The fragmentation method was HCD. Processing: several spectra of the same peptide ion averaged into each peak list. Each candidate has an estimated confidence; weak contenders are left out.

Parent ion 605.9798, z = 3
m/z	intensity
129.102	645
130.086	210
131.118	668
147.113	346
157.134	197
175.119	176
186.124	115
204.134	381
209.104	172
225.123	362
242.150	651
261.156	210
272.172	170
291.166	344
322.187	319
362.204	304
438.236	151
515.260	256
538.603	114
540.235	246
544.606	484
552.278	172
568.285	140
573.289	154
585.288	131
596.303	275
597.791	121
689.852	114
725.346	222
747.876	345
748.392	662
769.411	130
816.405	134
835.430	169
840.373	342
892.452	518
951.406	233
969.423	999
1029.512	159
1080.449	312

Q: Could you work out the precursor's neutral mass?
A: First m/z − 1.00728, then × 3: 1814.918 Da.

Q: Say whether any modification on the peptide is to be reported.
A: Nope.

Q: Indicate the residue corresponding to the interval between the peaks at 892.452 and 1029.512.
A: The gap equals 137.060 and corresponds to histidine (H), which has a residue mass of 137.059.

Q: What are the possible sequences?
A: LAHGGHLTHGSPVNFSGK
Probability: 0.99

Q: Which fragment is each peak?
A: 129.102 (y_1-H2O), 130.086 (y_1-NH3), 147.113 (y_1), 157.134 (a_2), 186.124 (y_2-H2O), 204.134 (y_2), 209.104 (internal-AH), 291.166 (y_3), 322.187 (b_3), 438.236 (y_4), 515.260 (y_10 2+), 544.606 (y_16 3+), 552.278 (y_5), 568.285 (y_17 3+), 573.289 (b_6), 689.852 (b_14 2+), 747.876 (y_15 2+), 748.392 (y_7), 769.411 (b_8-H2O), 816.405 (y_16 2+), 835.430 (y_8), 892.452 (y_9), 1029.512 (y_10)